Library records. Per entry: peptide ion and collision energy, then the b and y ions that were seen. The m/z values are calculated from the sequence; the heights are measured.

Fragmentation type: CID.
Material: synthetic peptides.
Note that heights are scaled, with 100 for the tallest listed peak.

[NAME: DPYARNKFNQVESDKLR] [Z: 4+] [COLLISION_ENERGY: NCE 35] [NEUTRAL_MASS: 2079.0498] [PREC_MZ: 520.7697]
#m/e Abund assignment
175.119 3 y1
208.653 7 y3 2+
213.087 4 b2
249.805 1 y6 3+
266.166 2 y4 2+
282.480 1 b7 3+
288.203 10 y2
302.148 1 b5 2+
309.682 34 y5 2+
325.514 1 y8 3+
331.503 1 b8 3+
359.169 2 b6 2+
363.528 1 y9 3+
369.517 1 b9 3+
374.203 3 y6 2+
376.150 5 b3
412.551 11 y10 3+
416.298 12 y3
423.217 4 b7 2+
445.226 3 b11 3+
455.249 3 y11 3+
488.241 97 b12 3+
496.751 17 b8 2+
531.325 6 y4
544.788 24 y9 2+
553.773 2 b9 2+
555.594 1 b14 3+
598.292 1 b15 3+
603.289 3 b5
618.323 100 y10 2+
618.357 100 y5
635.987 2 b16 3+
655.682 10 y16 3+
667.336 4 b11 2+
682.370 3 y11 2+
717.331 3 b6
731.857 9 b12 2+
739.392 2 y12 2+
747.400 26 y6
775.373 5 b13 2+
817.442 1 y13 2+
832.887 11 b14 2+
845.426 4 b7
846.468 6 y7
896.934 1 b15 2+
953.476 1 b16 2+
974.527 1 y8
992.495 1 b8
1088.569 1 y9
1106.538 1 b9
//

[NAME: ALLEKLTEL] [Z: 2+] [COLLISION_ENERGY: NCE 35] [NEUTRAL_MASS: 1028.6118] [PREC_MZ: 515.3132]
#m/e Abund assignment
185.128 28 b2
261.145 9 y2
298.213 16 b3
302.189 1 y5 2+
362.192 10 y3
385.245 1 b7 2+
423.253 59 y7 2+
427.255 26 b4
449.766 64 b8 2+
475.276 7 y4
479.795 5 y8 2+
555.350 8 b5
603.371 23 y5
668.434 15 b6
732.414 45 y6
769.482 39 b7
845.498 100 y7
898.524 55 b8
//

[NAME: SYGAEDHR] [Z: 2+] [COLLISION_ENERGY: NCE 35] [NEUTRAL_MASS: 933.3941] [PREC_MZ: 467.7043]
#m/e Abund assignment
175.119 14 y1
251.103 17 b2
278.627 1 y4 2+
308.124 18 b3
312.178 38 y2
314.146 5 y5 2+
342.657 82 y6 2+
379.161 20 b4
380.648 4 b7 2+
424.188 21 y7 2+
427.205 28 y3
508.204 5 b5
556.247 42 y4
623.231 11 b6
627.284 18 y5
684.306 100 y6
760.290 6 b7
//

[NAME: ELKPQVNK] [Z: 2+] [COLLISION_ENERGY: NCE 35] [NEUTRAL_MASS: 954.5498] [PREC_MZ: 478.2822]
#m/e Abund assignment
147.113 3 y1
234.644 1 b4 2+
243.134 6 b2
261.156 1 y2
293.171 2 y5 2+
298.674 1 b5 2+
348.208 15 b6 2+
357.219 7 y6 2+
360.224 100 y3
371.229 4 b3
405.229 2 b7 2+
468.282 16 b4
488.283 1 y4
585.336 1 y5
596.340 9 b5
695.409 4 b6
713.430 4 y6
809.452 25 b7
826.515 4 y7
//

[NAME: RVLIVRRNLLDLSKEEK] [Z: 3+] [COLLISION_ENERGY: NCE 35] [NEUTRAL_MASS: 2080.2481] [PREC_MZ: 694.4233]
#m/e Abund assignment
256.177 1 b2
267.150 1 y4 2+
276.155 4 y2
291.210 1 b5 2+
367.208 1 y6 2+
369.261 3 b3
405.198 4 y3
447.311 5 b7 2+
481.264 1 y8 2+
482.345 3 b4
504.333 7 b8 2+
533.293 3 y4
581.413 4 b5
594.827 5 y10 2+
620.325 7 y5
672.878 15 y11 2+
674.930 100 b11 2+
731.472 5 b12 2+
733.409 49 y6
737.514 9 b6
750.928 2 y12 2+
774.988 4 b13 2+
800.462 3 y13 2+
839.036 35 b14 2+
848.436 4 y7
893.616 2 b7
903.557 20 b15 2+
913.547 3 y15 2+
961.520 2 y8
963.081 8 y16 2+
968.079 15 b16 2+
1007.659 1 b8
1074.604 2 y9
1120.743 1 b9
1188.647 2 y10
1233.827 1 b10
1344.748 1 y11
1348.854 1 b11
//

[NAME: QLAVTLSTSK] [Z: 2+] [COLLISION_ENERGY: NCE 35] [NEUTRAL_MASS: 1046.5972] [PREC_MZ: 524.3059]
#m/e Abund assignment
147.113 1 y1
234.145 1 y2
242.150 6 b2
268.158 1 y5 2+
313.187 4 b3
335.193 3 y3
368.216 6 y7 2+
403.735 3 y8 2+
412.255 3 b4
422.225 19 y4
460.277 1 y9 2+
513.303 2 b5
535.309 15 y5
626.387 1 b6
636.356 100 y6
713.419 1 b7
735.425 12 y7
806.462 23 y8
814.467 1 b8
901.499 1 b9
919.546 1 y9
//

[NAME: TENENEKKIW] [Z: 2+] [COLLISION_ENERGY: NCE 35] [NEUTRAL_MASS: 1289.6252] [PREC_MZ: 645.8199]
#m/e Abund assignment
205.097 8 y1
231.098 8 b2
318.181 12 y2
345.140 2 b3
352.211 1 y5 2+
409.232 1 y6 2+
446.276 9 y3
474.183 4 b4
487.233 12 b8 2+
530.775 58 y8 2+
543.775 100 b9 2+
574.371 14 y4
588.226 2 b5
595.296 5 y9 2+
703.414 4 y5
717.269 8 b6
817.457 10 y6
845.364 4 b7
946.499 4 y7
973.458 26 b8
1060.542 9 y8
1086.543 16 b9
1189.585 1 y9
//

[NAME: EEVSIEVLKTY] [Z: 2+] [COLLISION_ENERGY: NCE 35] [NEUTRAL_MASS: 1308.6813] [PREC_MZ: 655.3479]
#m/e Abund assignment
259.092 11 b2
283.129 96 y2
312.192 10 y5 2+
358.161 9 b3
411.224 100 y3
433.255 1 y7 2+
445.193 2 b4
476.771 2 y8 2+
514.287 6 b9 2+
524.308 66 y4
526.305 5 y9 2+
558.277 9 b5
564.811 26 b10 2+
590.827 1 y10 2+
623.376 46 y5
687.320 9 b6
752.419 86 y6
786.388 22 b7
865.503 14 y7
899.472 59 b8
952.535 37 y8
1027.567 76 b9
1051.603 16 y9
1128.615 34 b10
1180.646 1 y10
//

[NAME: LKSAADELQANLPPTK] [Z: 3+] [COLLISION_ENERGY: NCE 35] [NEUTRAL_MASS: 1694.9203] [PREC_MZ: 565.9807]
#m/e Abund assignment
165.113 1 b3 2+
173.110 2 y3 2+
242.186 6 b2
248.160 2 y2
278.179 1 y5 2+
293.663 1 b6 2+
329.218 3 b3
335.200 1 y6 2+
345.213 5 y3
358.185 6 b7 2+
370.719 6 y7 2+
400.255 2 b4
414.727 6 b8 2+
434.748 16 y8 2+
442.266 100 y4
471.293 7 b5
478.756 14 b9 2+
491.290 16 y9 2+
514.275 14 b10 2+
555.350 48 y5
571.296 7 b11 2+
586.320 5 b6
627.838 80 b12 2+
648.843 1 y12 2+
669.393 19 y6
676.364 7 b13 2+
715.362 12 b7
724.891 8 b14 2+
727.878 10 y14 2+
740.430 30 y7
775.415 44 b15 2+
791.925 9 y15 2+
828.446 14 b8
868.489 8 y8
956.505 4 b9
981.573 1 y9
1027.542 2 b10
1110.615 1 y10
1141.585 1 b11
1254.669 1 b12
1296.679 1 y12
//

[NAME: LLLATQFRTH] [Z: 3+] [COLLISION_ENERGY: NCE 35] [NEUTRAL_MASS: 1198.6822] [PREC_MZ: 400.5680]
#m/e Abund assignment
129.066 1 y2 2+
156.077 1 y1
227.175 13 b2
257.124 1 y2
280.651 1 y4 2+
340.259 1 b3
344.680 1 y5 2+
395.204 1 y6 2+
411.297 1 b4
413.226 1 y3
430.722 7 y7 2+
487.264 100 y8 2+
512.344 1 b5
522.814 1 b9 2+
543.806 4 y9 2+
560.294 1 y4
640.403 1 b6
688.353 1 y5
789.400 1 y6
860.437 1 y7
//

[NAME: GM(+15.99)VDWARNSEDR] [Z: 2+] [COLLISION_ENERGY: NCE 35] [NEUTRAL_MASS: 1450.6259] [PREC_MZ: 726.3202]
#m/e Abund assignment
205.064 1 b2
290.146 18 y2
304.133 1 b3
388.686 1 y6 2+
416.692 1 b7 2+
419.159 1 b4
419.188 1 y3
424.204 1 y7 2+
473.714 1 b8 2+
506.221 4 y4
517.230 100 b9 2+
517.244 100 y8 2+
605.239 2 b5
620.263 10 y5
624.292 2 y10 2+
639.264 1 b11 2+
676.276 1 b6
776.365 1 y6
832.377 2 b7
847.402 2 y7
946.420 2 b8
1033.452 2 b9
1033.481 2 y8
1148.508 1 y9
1162.495 15 b10
1247.576 1 y10
1277.521 19 b11
//